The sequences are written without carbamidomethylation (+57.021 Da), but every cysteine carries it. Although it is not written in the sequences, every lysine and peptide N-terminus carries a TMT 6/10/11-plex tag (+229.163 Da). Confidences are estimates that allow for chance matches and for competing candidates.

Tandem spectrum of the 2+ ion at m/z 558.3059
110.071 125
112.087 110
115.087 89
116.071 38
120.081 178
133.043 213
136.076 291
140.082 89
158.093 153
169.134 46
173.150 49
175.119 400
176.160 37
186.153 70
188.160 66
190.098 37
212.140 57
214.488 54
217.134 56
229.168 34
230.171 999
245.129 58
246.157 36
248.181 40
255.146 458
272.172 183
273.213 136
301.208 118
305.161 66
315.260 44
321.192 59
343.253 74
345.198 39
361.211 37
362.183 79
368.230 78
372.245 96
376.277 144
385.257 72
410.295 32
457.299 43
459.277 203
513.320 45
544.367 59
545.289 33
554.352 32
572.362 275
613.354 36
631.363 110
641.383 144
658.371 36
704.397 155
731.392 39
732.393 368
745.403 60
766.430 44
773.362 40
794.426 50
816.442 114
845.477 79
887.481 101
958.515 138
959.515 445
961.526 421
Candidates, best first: {"INSSYFR": "probable"}
Chemical formula: C48[13C]4H79N12[15N]O14 | Monoisotopic mass: 1114.5974 Da | Precursor error: -0.1 ppm | Matched intensity: 33% | Bond coverage: 5 of 6 | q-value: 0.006 | Protein match: Centrosome-associated protein 350 (CEP350, Q5VT06)
Fragment annotation: 112.087 = Imm-R-NH3 | 120.081 = Imm-F | 136.076 = Imm-Y | 158.093 = y1-NH3 | 175.119 = y1 | 230.171 = whole tag | 305.161 = y2-NH3 | 315.260 = a1 | 343.253 = b1 | 457.299 = b2 | 613.354 = b4-H2O | 631.363 = b4 | 766.430 = a5 | 773.362 = y6 | 794.426 = b5

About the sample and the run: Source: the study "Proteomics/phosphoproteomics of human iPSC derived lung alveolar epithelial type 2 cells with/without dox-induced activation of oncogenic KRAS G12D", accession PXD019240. Sample species: Homo sapiens. Conditions of this sample: strain: iPSC line with NKX2-1 GFP and SFTPC tdTomato reporters; material: iPSC-derived alveolar epithelial type 2 cells; genotype: doxycycline-inducible KRAS G12D in AAVS1; extract: whole proteome; tmt mix: doxycycline vs vehicle. Protease: trypsin. Data were collected on Q Exactive HF-X. Fragment m/z values are singly charged equivalents where a charge could be assigned, and as recorded otherwise.